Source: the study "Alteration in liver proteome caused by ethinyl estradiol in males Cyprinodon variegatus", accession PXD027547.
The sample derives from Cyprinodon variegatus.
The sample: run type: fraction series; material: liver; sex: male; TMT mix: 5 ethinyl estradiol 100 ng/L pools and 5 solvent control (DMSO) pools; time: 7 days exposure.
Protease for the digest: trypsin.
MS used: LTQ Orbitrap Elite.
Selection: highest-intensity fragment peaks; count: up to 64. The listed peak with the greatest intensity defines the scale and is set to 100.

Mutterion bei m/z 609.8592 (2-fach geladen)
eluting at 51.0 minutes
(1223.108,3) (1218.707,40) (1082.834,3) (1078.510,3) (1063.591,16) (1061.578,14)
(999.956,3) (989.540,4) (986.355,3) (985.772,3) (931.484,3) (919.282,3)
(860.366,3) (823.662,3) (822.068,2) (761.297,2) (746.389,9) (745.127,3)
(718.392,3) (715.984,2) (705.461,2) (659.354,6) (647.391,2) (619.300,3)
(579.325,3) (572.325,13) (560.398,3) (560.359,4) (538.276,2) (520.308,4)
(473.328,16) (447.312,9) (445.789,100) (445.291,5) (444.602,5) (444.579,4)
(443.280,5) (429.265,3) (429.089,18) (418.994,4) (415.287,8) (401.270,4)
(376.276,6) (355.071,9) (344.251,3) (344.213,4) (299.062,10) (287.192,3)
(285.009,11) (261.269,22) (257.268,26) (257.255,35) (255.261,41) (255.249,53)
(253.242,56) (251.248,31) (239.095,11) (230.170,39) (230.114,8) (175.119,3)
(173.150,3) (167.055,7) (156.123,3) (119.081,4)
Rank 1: [+229.1629]-GGVESSPK[+229.1629]
Assignment confidence: very likely
Runners-up: -
Modifications: a TMT 6/10/11-plex tag on the N-terminus and a TMT 6/10/11-plex tag on K8; Chemical formula: C47[13C]8H93N11[15N]2O17; Precursor mass error: +1.4 ppm; Protein: Transmembrane protein 38B (A0A3Q2ECP9); Residues: 300-307; Specificity: one end was not made by the enzyme; Order not shown by the fragments: none
Fragment matches:
230.170,tag ion
287.192,b1+
344.213,b2+
376.276,y1+
415.287,a3+
443.280,b3+
473.328,y2+
560.359,y3+
572.325,b4+
647.391,y4+
659.354,b5+
718.392,a6+
746.389,b6+
1218.707,prec+